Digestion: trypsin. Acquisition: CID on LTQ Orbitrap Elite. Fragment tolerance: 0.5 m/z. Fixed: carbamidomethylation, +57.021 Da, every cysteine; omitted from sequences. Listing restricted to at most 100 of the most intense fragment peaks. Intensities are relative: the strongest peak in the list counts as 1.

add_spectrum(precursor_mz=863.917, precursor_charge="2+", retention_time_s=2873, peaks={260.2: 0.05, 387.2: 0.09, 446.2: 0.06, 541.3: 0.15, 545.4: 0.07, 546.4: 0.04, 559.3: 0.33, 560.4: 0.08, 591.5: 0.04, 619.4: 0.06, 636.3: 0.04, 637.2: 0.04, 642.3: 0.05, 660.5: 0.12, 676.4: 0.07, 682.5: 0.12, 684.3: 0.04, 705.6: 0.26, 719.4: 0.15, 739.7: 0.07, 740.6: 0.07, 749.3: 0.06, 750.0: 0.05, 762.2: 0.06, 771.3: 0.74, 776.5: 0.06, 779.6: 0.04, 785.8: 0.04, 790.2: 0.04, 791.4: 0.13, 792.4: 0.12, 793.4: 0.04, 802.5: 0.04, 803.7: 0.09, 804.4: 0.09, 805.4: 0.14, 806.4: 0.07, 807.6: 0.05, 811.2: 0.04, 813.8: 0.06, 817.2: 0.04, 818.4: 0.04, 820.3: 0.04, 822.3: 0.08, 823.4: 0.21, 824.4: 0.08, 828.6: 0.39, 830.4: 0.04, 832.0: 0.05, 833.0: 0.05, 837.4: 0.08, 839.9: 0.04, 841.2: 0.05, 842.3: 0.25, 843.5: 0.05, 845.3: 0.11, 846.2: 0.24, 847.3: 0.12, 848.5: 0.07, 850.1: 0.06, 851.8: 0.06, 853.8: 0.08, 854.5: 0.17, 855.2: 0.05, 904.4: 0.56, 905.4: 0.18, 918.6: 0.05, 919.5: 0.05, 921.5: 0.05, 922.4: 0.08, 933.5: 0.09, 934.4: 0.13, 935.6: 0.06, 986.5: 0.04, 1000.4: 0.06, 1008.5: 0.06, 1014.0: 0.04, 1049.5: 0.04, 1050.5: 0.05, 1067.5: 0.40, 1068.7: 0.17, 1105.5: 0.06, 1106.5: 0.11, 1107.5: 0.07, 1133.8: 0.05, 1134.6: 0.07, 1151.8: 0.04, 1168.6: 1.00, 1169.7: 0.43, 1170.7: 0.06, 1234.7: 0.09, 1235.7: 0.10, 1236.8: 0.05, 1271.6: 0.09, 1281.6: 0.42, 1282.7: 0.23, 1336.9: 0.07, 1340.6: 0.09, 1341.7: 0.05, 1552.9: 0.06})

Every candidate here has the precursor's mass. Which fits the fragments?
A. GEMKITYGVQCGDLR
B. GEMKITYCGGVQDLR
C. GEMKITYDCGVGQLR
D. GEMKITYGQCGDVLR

Answer: D (GEMKITYGQCGDVLR).

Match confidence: 0.99
Marked peaks: 387.2 is y3 | 446.2 is b4 | 541.3 is b5-H2O | 559.3 is y5 or b5 | 642.3 is b6-H2O | 660.5 is b6 | 705.6 is y12²⁺ | 719.4 is y6 | 771.3 is y13²⁺ | 805.4 is b7-H2O | 823.4 is b7 | 824.4 is b7 13C | 830.4 is y7-NH3 | 904.4 is y8 | 905.4 is y8 13C | 1008.5 is b9 | 1049.5 is y9-H2O | 1050.5 is y9-NH3 | 1067.5 is y9 | 1068.7 is y9 13C | 1168.6 is y10 | 1169.7 is y10 13C | 1281.6 is y11 | 1282.7 is y11 13C | 1340.6 is b12 | 1341.7 is b12 13C